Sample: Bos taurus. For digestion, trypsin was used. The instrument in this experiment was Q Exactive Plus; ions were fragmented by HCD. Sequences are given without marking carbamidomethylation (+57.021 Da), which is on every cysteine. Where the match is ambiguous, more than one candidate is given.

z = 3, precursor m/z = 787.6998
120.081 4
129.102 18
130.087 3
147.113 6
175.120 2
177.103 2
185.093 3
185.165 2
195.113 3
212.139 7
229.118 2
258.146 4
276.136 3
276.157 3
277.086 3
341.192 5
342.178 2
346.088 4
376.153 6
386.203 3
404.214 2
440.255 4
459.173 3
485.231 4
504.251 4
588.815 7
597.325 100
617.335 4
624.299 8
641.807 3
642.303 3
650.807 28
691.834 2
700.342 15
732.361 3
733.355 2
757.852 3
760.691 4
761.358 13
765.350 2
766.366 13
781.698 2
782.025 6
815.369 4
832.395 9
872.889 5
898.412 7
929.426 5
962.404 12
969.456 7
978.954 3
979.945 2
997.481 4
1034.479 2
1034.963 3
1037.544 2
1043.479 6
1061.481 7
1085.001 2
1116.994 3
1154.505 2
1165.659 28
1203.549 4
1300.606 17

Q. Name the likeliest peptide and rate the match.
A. KM[Oxidation]EVIDDDVPSFHAHGYQEK
Estimated probability: 0.99
Lower-ranked matches: none found

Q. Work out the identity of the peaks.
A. 120.081 imm(F), 129.102 y1-H2O, 130.087 y1-NH3, 147.113 y1, 185.093 int PS, 212.139 b2-CH4SO, 229.118 int EV, 258.146 y2-H2O, 276.136 b2, 276.157 y2, 277.086 int M[Oxidation]E, 346.088 int DDD, 376.153 int M[Oxidation]EV, 386.203 y3-H2O, 404.214 y3, 459.173 int IDDD, 485.231 y8²⁺, 504.251 b4, 617.335 b5, 624.299 y5, 641.807 y11-H2O²⁺, 642.303 y11-H2O²⁺ 13C, 650.807 y11²⁺, 691.834 y12-NH3²⁺, 700.342 y12²⁺, 732.361 b6, 757.852 y13²⁺, 761.358 y6, 765.350 b13²⁺, 766.366 precursor-CH4SO³⁺, 781.698 precursor-H2O³⁺, 782.025 precursor-NH3³⁺, 815.369 y14²⁺, 832.395 y7, 872.889 y15²⁺, 898.412 b8-CH4SO, 929.426 y16²⁺, 969.456 y8, 978.954 y17²⁺, 997.481 b9-CH4SO, 1034.963 b18-NH3²⁺, 1043.479 b18²⁺, 1061.481 b9, 1085.001 y19-CH4SO²⁺, 1116.994 y19²⁺, 1203.549 y10, 1300.606 y11

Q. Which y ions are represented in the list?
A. y1, y2, y3, y5, y6, y7, y8, y10, y11, y12, y13, y14, y15, y16, y17 and y19.

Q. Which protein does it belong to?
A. Beta-crystallin B2 (CRYBB2, P02522), residues 121 to 140.

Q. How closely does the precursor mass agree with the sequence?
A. Using the theoretical m/z of 787.6987, one obtains an error of +1.4 ppm.

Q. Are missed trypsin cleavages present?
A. Missed cleavage count: 1; located after K1.